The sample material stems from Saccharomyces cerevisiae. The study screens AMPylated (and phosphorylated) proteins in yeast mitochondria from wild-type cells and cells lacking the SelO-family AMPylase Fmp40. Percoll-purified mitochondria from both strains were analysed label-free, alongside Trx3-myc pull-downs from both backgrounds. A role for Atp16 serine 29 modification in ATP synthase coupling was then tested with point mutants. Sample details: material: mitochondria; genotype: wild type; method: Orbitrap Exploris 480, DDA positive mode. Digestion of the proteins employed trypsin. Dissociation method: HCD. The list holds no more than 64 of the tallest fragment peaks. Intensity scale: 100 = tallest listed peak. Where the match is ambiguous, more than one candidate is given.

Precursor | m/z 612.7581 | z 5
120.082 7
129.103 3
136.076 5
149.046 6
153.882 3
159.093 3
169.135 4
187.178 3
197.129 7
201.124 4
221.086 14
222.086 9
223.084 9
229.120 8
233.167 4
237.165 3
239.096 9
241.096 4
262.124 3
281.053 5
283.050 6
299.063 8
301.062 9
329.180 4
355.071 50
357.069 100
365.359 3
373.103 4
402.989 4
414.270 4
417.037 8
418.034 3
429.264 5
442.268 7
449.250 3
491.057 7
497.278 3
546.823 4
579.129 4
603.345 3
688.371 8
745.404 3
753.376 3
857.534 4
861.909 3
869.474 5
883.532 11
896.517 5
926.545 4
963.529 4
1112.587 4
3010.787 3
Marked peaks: 120.082 [immonium F] | 129.103 [y1-H2O] | 201.124 [y2-NH3] | 449.250 [y9-NH3^2] | 497.278 [b9^2] | 546.823 [b10^2] | 603.345 [b11^2] | 688.371 [y7] | 869.474 [b16^2] | 896.517 [b8]
Likeliest peptide: KAFHELGIPVIPNPSHIVPVLIGNADLAK, 60%